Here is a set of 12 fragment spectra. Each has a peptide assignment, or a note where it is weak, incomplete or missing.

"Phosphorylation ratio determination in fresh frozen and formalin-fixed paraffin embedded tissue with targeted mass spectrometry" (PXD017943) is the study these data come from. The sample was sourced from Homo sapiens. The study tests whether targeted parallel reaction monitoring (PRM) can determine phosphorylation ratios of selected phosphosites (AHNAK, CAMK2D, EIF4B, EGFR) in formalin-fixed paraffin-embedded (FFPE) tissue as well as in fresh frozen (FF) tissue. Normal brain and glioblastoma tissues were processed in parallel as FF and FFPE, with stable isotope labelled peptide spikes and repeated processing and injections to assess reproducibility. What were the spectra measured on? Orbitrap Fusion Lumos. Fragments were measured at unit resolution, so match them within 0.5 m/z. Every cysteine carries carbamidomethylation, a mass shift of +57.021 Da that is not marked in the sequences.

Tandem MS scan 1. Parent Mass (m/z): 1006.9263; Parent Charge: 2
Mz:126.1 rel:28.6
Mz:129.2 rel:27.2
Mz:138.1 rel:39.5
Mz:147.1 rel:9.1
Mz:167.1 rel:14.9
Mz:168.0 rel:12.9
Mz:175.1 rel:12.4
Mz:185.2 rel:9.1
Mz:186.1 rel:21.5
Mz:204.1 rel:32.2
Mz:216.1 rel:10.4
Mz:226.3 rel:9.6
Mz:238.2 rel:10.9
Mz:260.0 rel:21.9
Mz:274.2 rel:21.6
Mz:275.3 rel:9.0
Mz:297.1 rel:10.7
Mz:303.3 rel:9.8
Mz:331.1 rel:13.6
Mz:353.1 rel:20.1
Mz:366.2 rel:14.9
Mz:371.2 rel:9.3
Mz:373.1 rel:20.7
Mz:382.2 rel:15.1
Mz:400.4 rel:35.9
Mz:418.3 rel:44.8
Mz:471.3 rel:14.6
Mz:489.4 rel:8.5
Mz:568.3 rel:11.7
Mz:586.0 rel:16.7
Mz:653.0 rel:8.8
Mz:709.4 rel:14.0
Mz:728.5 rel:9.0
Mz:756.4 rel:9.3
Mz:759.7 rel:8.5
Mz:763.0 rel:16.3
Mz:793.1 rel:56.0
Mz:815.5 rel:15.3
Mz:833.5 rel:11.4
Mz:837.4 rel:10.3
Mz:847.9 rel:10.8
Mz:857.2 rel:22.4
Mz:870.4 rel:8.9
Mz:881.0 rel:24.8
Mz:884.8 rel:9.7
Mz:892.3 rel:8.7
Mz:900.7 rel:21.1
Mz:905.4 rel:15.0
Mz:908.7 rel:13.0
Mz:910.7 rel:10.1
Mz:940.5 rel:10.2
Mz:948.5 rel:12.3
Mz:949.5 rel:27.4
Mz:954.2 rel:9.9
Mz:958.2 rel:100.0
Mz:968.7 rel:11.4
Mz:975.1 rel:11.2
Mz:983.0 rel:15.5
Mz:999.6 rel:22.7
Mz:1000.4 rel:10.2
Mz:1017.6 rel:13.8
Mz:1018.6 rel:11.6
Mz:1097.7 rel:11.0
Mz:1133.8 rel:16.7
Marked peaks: 147.1: y1; 175.1: a2; 216.1: y2-H2O; 260.0: b3; 331.1: b4; 418.3: y4; 489.4: y5; 568.3: b7-H2O; 586.0: b7; 793.1: y17-H3PO4²⁺ or y16²⁺; 958.2: precursor-H3PO4²⁺
Sequence: SDGAPASDS(ph)KPGSSEAAPSSK
Confidence: 0.30
Other possibilities: SDGAPASDSKPGSS(ph)EAAPSSK (confidence 0.25); SDGAPAS(ph)DSKPGSSEAAPSSK (confidence 0.15); SDGAPASDSKPGS(ph)SEAAPSSK (confidence 0.15); another sequence or form (confidence 0.15)

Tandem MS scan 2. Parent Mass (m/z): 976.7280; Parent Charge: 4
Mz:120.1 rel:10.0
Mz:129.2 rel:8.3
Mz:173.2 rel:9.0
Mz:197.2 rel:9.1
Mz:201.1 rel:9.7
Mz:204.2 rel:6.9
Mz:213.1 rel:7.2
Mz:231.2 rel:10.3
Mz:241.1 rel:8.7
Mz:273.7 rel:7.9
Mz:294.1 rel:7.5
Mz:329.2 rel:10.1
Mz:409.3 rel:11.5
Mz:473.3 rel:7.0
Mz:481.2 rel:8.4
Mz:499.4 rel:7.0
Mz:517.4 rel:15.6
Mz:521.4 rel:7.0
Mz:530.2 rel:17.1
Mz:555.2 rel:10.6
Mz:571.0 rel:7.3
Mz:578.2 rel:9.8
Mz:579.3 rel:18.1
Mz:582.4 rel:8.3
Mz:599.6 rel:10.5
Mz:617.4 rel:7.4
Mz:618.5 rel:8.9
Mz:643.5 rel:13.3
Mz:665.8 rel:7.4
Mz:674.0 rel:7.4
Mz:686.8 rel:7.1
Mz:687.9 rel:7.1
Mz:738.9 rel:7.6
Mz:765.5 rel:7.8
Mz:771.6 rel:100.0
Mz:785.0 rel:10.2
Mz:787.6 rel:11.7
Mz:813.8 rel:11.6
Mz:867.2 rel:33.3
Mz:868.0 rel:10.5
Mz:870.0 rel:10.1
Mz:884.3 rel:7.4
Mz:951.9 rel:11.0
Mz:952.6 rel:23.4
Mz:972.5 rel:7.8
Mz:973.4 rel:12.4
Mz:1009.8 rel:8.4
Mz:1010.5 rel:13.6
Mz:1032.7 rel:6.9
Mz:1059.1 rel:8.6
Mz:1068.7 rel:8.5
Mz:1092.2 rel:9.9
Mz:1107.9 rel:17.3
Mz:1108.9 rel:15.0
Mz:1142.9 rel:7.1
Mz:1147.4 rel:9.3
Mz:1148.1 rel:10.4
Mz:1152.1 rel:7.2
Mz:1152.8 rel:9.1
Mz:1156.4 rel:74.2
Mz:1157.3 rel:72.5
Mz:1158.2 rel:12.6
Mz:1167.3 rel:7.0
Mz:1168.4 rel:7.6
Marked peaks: none
Sequence: no confident match

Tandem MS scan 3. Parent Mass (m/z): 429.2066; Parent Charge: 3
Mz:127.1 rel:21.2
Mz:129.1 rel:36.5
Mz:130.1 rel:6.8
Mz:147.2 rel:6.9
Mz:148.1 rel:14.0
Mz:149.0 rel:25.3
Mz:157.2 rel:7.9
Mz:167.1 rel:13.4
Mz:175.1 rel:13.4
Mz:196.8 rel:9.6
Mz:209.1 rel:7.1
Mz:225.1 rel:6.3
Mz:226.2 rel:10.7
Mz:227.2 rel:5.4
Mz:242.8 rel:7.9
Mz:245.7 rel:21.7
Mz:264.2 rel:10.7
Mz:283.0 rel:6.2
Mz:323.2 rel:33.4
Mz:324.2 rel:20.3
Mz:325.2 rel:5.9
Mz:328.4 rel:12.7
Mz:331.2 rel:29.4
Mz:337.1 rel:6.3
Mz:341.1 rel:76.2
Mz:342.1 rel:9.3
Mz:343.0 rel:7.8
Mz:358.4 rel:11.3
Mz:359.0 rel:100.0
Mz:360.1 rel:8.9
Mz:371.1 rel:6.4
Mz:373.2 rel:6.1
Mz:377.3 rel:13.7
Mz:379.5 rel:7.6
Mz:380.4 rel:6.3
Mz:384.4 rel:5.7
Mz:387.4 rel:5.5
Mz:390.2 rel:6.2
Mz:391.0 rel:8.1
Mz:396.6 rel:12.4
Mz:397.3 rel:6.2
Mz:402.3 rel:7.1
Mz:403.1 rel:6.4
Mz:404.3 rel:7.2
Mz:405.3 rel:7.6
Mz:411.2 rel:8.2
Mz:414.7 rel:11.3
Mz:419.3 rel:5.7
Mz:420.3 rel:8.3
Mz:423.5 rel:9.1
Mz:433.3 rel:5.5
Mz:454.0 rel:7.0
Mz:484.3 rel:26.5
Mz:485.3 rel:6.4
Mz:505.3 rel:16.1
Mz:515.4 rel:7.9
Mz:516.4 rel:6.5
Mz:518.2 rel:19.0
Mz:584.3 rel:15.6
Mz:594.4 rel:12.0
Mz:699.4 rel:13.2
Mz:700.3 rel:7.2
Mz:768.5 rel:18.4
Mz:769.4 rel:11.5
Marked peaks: 129.1: y1-H2O; 147.2: y1; 331.2: a3; 341.1: b3-H2O or y5-H2O²⁺; 359.0: b3; 360.1: b3+i; 396.6: precursor-H3PO4³⁺; 404.3: y3; 423.5: precursor-H2O³⁺; 518.2: y4; 699.4: y5; 700.3: y5+i; 768.5: b6; 769.4: b6+i
Sequence: KETDLT(ph)NKEK
Confidence: 0.45
Other possibilities: KET(ph)DLTNKEK (confidence 0.10); another sequence or form (confidence 0.45)

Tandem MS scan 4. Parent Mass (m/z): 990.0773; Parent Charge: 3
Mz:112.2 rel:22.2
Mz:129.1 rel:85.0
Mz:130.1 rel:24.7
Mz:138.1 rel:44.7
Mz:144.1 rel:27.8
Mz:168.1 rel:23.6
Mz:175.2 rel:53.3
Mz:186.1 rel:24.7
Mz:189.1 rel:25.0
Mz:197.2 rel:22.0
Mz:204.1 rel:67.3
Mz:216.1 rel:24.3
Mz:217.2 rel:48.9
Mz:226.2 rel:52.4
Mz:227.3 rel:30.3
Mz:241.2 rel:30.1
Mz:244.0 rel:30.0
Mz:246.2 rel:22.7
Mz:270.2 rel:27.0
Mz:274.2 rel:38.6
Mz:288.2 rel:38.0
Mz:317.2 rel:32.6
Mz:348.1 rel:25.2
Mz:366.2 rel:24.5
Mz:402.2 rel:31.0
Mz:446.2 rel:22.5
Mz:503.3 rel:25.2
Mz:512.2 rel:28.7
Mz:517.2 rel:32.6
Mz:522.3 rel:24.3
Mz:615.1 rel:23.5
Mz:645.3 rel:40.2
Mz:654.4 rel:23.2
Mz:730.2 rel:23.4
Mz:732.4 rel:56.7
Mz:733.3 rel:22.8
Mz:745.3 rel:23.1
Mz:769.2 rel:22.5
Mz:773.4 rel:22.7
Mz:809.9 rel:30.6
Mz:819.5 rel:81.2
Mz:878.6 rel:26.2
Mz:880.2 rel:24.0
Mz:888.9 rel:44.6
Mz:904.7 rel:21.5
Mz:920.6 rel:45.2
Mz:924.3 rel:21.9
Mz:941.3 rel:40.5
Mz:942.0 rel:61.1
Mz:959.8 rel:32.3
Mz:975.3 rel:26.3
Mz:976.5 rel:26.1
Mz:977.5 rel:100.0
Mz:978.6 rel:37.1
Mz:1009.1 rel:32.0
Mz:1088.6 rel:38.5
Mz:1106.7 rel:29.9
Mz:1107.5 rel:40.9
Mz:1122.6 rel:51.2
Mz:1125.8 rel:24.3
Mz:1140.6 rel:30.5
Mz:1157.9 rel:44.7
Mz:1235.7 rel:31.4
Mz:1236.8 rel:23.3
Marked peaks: none
Sequence: none found

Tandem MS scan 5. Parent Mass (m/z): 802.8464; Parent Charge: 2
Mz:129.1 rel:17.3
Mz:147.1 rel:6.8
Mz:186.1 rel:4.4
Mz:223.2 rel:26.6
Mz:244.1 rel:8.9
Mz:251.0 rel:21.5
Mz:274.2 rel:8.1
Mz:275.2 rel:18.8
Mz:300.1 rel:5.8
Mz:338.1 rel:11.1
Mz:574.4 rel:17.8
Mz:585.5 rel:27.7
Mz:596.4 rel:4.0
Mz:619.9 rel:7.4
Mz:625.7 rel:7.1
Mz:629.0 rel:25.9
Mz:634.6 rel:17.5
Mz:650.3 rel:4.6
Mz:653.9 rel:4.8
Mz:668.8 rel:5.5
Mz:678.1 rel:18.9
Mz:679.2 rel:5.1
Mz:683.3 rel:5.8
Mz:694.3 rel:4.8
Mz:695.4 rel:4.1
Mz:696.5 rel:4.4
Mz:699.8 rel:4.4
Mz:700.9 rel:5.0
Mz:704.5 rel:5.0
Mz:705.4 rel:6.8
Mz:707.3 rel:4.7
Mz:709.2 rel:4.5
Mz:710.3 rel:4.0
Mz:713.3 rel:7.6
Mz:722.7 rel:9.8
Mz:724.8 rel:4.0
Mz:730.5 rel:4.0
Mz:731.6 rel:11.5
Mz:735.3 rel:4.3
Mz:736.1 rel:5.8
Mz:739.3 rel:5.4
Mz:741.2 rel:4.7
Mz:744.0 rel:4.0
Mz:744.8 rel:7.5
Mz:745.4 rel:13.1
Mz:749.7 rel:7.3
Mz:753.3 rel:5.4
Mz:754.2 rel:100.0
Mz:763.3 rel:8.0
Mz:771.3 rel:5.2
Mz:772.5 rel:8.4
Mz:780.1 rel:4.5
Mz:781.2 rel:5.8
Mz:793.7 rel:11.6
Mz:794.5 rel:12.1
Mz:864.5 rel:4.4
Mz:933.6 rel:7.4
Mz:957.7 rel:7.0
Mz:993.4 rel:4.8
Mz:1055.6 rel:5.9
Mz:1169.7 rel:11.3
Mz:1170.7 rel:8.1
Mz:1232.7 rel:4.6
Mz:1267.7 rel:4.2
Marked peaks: 129.1: y1-H2O; 147.1: y1; 223.2: a2; 251.0: b2; 275.2: y2; 338.1: b3; 574.4: y5; 585.5: y11-H3PO4²⁺; 629.0: y12-H3PO4²⁺; 634.6: y11²⁺; 678.1: y12²⁺; 707.3: a7; 735.3: b7; 741.2: y6; 754.2: precursor-H3PO4²⁺; 772.5: y7-H3PO4; 793.7: precursor-H2O²⁺; 864.5: b8; 933.6: b9-H3PO4; 957.7: y9-H3PO4; 1055.6: y9; 1169.7: y11-H3PO4; 1267.7: y11
Sequence: SYSPDGKES(ph)PSDKK
Confidence: 0.95
Other possibilities: nothing close
Theoretical neutral mass: 1603.6767 Da
Cleavages seen: 8 of 13

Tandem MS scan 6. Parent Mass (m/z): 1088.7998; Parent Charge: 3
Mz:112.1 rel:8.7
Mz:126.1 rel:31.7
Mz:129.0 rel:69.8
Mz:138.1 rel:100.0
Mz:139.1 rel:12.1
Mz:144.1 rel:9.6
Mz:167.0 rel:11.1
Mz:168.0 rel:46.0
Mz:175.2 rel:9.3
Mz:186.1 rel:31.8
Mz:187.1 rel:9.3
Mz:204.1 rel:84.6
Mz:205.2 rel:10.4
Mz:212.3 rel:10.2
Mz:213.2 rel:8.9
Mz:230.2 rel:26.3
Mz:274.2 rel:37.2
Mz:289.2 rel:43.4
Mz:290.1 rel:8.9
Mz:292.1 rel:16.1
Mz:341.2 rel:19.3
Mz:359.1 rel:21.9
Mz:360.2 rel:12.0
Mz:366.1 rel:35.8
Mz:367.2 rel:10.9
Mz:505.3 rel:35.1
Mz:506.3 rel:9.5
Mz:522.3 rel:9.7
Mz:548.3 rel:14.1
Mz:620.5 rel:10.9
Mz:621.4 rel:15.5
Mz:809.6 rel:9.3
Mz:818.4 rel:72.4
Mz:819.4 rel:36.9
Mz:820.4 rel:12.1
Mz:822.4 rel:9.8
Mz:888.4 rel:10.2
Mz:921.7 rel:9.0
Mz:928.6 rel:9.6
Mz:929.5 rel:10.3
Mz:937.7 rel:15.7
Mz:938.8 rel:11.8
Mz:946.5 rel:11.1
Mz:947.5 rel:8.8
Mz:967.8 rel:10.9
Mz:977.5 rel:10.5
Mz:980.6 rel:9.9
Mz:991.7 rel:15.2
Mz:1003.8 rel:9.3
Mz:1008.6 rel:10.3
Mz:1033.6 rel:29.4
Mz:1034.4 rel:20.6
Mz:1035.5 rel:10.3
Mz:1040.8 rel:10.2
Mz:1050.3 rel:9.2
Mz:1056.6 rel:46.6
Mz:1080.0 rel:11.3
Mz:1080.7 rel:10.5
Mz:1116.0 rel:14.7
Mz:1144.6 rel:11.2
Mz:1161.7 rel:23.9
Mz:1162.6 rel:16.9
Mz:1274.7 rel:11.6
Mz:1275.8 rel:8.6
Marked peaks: 175.2: y1; 212.3: b2-H2O; 230.2: b2; 289.2: y3; 359.1: b3; 505.3: y5; 506.3: y5+i; 522.3: b4; 621.4: b5; 818.4: y8; 819.4: y8+i; 822.4: b7; 888.4: y16²⁺ or b24-H3PO4³⁺; 929.5: y9-NH3; 946.5: y9; 980.6: y18-H3PO4²⁺ or a9; 1003.8: b18-H3PO4²⁺; 1008.6: b9; 1033.6: y10; 1034.4: y10+i; 1056.6: precursor-H3PO4³⁺; 1144.6: y11-NH3; 1161.7: y11; 1162.6: y11+i; 1274.7: y12; 1275.8: y12+i
Sequence: TKEYVSNDAAQS(ph)DDEEKLQSQPTDTDGGR
Confidence: 0.98
Other possibilities: nothing close
Theoretical neutral mass: 3263.3739 Da
Cleavages seen: 14 of 28

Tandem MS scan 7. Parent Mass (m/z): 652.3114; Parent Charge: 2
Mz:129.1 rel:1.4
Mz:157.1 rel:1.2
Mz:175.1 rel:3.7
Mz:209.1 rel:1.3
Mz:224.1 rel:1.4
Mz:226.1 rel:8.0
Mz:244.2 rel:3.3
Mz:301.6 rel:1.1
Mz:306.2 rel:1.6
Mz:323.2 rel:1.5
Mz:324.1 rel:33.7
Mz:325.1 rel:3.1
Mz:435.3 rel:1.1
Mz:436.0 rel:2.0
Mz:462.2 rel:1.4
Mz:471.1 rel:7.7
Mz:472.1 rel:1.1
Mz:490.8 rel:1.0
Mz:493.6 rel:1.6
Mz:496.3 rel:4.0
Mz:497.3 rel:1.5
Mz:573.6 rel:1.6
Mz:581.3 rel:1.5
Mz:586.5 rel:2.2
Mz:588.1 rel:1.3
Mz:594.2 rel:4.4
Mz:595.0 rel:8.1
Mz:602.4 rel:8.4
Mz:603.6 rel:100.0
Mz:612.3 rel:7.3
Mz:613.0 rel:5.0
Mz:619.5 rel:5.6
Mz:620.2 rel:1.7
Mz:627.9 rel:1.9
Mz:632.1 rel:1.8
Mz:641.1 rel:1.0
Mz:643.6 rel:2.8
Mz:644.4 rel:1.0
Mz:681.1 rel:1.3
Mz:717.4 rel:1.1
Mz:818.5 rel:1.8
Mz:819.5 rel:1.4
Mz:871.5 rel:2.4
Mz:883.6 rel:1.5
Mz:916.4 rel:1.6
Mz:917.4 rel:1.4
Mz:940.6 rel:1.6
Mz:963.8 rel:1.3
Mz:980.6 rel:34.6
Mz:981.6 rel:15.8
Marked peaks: none
Sequence: not identified

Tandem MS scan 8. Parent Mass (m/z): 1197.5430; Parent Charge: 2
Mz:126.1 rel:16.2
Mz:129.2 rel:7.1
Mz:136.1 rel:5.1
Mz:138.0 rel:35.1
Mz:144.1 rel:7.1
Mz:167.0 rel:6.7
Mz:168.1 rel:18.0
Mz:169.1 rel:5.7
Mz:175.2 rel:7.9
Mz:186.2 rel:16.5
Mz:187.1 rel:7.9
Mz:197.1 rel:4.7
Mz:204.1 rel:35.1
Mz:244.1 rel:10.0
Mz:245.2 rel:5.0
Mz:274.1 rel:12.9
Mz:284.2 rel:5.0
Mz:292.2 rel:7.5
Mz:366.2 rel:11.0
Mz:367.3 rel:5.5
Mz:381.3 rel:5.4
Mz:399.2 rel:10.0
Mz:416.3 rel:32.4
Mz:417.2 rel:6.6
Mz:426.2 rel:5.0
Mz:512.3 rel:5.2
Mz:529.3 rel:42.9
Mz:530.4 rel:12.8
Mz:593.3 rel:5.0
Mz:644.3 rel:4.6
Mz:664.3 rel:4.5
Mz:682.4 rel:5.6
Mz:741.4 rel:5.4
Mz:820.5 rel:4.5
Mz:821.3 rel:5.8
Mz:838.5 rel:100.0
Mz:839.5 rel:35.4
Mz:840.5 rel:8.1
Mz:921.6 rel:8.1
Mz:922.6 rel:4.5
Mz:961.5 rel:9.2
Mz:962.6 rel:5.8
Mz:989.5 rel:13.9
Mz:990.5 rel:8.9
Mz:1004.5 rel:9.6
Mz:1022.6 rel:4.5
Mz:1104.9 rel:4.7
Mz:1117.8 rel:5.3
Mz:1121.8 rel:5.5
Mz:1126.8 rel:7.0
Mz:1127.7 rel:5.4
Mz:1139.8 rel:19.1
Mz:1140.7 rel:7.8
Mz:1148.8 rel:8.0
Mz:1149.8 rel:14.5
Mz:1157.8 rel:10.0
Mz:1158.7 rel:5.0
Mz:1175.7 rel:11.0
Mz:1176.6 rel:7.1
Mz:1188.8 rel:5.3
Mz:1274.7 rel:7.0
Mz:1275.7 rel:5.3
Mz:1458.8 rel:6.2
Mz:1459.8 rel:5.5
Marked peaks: none
Sequence: no peptide assigned

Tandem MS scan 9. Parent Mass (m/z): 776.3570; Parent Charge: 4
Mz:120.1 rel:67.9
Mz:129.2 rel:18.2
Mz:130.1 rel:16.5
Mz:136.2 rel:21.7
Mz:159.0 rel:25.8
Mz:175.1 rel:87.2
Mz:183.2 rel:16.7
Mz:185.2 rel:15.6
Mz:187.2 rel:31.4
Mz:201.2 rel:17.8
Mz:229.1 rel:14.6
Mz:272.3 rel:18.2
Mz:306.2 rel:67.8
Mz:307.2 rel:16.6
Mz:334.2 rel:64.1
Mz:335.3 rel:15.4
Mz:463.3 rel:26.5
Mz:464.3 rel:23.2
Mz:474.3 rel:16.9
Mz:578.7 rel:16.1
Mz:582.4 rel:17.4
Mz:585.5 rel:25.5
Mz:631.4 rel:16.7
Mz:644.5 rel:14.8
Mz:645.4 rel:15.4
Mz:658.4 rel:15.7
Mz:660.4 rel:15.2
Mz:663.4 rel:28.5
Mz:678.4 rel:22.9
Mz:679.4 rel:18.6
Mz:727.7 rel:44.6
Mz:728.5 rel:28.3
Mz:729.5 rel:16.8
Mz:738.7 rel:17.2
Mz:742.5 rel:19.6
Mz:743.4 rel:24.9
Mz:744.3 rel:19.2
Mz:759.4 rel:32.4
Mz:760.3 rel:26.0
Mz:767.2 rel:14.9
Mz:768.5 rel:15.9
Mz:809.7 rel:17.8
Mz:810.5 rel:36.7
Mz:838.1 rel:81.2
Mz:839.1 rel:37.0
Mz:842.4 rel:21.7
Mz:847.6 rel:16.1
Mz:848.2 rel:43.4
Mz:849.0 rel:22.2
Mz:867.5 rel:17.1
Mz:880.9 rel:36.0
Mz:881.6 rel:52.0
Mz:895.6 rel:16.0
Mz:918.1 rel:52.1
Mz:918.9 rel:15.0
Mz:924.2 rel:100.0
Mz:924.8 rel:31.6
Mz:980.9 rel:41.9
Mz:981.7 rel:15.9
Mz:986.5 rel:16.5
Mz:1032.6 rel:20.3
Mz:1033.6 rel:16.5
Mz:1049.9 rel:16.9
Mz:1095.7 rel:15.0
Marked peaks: none
Sequence: unidentified

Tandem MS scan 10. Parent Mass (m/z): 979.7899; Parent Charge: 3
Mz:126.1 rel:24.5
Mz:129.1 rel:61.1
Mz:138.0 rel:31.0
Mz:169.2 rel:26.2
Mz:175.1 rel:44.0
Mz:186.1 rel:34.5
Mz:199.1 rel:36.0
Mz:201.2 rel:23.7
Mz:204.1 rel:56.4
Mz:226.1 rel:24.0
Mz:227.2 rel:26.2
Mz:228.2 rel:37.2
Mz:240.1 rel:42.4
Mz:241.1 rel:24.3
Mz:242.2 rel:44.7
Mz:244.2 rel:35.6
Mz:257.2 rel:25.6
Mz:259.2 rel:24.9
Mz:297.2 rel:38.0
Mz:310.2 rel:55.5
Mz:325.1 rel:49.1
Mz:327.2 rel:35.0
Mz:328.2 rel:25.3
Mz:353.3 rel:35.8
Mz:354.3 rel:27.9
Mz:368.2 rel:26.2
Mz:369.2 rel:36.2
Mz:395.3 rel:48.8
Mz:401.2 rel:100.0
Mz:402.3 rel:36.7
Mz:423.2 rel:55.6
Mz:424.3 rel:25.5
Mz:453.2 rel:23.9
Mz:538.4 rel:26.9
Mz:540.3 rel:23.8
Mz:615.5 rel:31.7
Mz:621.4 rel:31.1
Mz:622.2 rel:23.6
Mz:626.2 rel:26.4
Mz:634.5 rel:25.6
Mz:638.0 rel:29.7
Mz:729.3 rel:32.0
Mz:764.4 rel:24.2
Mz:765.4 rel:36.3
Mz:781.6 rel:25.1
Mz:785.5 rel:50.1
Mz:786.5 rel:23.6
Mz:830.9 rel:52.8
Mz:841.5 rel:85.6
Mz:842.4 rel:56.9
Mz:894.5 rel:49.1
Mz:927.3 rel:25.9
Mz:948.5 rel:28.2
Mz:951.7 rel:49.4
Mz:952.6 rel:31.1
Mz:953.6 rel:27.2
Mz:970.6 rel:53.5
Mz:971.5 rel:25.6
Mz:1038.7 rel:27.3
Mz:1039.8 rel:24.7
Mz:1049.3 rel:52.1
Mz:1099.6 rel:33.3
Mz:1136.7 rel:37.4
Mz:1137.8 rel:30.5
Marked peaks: none
Sequence: no reliable match

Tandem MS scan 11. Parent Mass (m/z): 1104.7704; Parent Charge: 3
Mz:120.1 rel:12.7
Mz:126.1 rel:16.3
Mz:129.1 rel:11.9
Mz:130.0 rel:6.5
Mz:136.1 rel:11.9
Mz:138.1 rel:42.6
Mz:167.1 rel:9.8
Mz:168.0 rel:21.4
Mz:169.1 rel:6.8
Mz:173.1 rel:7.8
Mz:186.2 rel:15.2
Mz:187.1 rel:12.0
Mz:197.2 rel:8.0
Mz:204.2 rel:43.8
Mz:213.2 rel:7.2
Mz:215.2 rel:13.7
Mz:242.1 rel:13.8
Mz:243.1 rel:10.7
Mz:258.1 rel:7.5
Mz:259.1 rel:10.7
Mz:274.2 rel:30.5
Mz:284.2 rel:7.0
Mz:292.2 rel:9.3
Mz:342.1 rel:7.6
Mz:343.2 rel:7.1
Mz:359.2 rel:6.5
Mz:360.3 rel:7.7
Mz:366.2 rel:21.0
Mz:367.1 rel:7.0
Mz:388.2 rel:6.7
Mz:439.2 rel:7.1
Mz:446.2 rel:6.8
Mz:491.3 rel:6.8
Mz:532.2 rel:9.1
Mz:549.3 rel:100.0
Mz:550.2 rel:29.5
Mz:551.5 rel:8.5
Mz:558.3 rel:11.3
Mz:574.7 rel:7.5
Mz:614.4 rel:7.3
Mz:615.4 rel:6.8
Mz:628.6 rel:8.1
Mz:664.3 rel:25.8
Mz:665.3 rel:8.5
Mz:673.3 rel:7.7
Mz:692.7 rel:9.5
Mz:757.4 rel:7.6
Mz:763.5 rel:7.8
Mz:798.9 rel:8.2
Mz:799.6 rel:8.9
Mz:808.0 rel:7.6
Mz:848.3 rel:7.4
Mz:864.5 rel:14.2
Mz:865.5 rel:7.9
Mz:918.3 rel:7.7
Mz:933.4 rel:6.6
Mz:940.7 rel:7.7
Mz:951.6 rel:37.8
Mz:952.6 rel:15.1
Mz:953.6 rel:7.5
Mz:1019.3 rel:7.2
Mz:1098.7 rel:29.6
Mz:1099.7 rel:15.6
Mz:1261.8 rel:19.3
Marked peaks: none
Sequence: unassigned

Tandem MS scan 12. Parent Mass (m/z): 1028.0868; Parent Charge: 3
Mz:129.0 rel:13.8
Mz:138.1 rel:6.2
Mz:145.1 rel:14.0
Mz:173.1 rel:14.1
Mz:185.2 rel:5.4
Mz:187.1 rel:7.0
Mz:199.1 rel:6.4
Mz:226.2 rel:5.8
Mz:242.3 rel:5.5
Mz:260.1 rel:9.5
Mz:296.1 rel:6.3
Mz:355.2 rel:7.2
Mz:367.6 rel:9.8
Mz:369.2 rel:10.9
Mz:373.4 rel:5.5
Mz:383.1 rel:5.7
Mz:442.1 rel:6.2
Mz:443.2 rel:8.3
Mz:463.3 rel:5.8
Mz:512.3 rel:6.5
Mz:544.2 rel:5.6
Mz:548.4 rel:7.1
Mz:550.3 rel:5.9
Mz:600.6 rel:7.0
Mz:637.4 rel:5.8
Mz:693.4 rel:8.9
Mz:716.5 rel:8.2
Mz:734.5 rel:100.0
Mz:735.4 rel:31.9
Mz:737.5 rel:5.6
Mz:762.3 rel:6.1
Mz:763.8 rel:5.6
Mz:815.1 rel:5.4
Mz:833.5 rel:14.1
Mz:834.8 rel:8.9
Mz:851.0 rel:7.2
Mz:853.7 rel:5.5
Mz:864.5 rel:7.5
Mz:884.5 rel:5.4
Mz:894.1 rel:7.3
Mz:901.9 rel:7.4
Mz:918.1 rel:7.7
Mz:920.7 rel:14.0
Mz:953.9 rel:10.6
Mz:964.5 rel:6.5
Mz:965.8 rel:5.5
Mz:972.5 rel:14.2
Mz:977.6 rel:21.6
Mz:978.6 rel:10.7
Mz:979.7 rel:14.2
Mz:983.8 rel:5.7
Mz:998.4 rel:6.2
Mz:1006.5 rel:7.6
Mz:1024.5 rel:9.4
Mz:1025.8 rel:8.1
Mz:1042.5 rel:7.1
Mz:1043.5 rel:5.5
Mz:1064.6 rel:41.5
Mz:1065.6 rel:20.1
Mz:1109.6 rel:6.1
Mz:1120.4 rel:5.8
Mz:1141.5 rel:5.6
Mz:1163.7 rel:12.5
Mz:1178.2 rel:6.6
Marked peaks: none
Sequence: no peptide assigned